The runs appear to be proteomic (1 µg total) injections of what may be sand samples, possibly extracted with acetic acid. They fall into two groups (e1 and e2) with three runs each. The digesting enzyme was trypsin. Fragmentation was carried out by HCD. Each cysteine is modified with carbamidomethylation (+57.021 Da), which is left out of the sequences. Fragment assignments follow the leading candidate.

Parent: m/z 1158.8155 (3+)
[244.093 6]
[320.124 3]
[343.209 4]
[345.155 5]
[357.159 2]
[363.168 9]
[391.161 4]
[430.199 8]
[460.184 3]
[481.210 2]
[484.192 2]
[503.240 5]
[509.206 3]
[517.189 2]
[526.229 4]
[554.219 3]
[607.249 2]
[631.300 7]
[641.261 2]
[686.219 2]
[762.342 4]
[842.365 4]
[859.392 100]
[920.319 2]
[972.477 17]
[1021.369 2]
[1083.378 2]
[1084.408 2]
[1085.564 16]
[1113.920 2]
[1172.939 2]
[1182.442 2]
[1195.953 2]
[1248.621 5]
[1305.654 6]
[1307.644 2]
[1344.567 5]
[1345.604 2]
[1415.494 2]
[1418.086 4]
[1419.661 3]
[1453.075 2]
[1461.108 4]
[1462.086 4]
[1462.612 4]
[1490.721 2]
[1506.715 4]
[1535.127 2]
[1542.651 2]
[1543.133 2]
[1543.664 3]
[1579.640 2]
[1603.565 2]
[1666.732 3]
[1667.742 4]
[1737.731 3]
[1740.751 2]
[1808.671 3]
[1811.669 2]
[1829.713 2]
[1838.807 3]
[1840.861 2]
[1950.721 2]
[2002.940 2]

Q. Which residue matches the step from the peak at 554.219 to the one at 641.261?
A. Observed difference: 87.042. Matching residue: serine (S). Residue mass: 87.032.

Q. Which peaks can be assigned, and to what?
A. y3+ +PAR = 343.209, y4+ +C = 503.240, y5+ +Q = 631.300, y6+ +M = 762.342, y7+ +P = 859.392, y7++ = 430.199, y8+ +I = 972.477, y9+ +L = 1085.564, y10+ +Y = 1248.621, y11+ +G = 1305.654, y12+ +N = 1419.661, y13+ +S = 1506.715, y14+ +C = 1666.732, y16+ +TA = 1838.807, y25++ = 1461.108, y26++ +Y = 1542.651, b3+ +ADG = 244.093, b4+ +F = 391.161, b5+ +Y = 554.219, b6+ +S = 641.261, b16+ = 1808.671, b20++ = 1113.920, y7-NH3+ = 842.365, b17-H2O+ = 1950.721, a4+ = 363.168, a5+ = 526.229, int. DGF = 320.124, int. PMQ = 357.159, int. PMQC = 517.189, y14+ isotope = 1667.742

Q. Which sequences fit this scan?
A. ADGFYSFGECSDHYTACSNGYLIPMQCPAR
Confidence: very high, 99%

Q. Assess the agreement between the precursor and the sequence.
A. theoretical_mz=1158.8143; error=+1.1 ppm.

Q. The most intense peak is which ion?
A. At m/z 859.392 the ion is y7+, which denotes the last 7 residues (PMQCPAR), charge 1+.